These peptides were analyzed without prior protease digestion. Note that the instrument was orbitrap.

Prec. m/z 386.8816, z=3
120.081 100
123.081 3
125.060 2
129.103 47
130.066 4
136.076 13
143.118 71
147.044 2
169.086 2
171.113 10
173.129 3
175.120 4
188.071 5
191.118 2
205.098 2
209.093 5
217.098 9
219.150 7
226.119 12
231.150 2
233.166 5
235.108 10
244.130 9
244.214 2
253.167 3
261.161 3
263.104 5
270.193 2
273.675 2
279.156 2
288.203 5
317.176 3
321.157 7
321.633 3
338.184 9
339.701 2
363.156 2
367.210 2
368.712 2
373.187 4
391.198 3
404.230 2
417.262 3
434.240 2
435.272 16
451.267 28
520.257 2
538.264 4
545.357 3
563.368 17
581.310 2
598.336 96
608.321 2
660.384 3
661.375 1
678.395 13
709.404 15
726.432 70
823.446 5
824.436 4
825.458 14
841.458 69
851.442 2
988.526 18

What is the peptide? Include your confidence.
* AVFDKFIRY - very high

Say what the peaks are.
  120.081 imm(F)
  136.076 imm(Y)
  143.118 a2
  171.113 b2
  233.166 internal FI-CO
  235.108 internal FD-CO
  244.130 internal DK
  261.161 internal FI
  263.104 internal FD
  270.193 internal IR
  321.157 y2-NH3
  338.184 y2
  391.198 internal FDK
  417.262 internal FIR
  434.240 y3-NH3
  451.267 y3
  538.264 internal FDKF
  545.357 internal KFIR
  581.310 y4-NH3
  598.336 y4
  709.404 y5-NH3
  726.432 y5
  823.446 y6-H2O
  824.436 y6-NH3
  841.458 y6
  988.526 y7

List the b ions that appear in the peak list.
b2.

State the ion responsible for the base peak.
The signal at m/z 120.081 corresponds to imm(F), namely the immonium ion of phenylalanine.

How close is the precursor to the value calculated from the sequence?
m/z (calc) = 386.8817; error = -0.3 ppm.

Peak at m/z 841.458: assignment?
The ion y6 accounts for m/z 841.458: the last 6 residues (DKFIRY), charge 1+.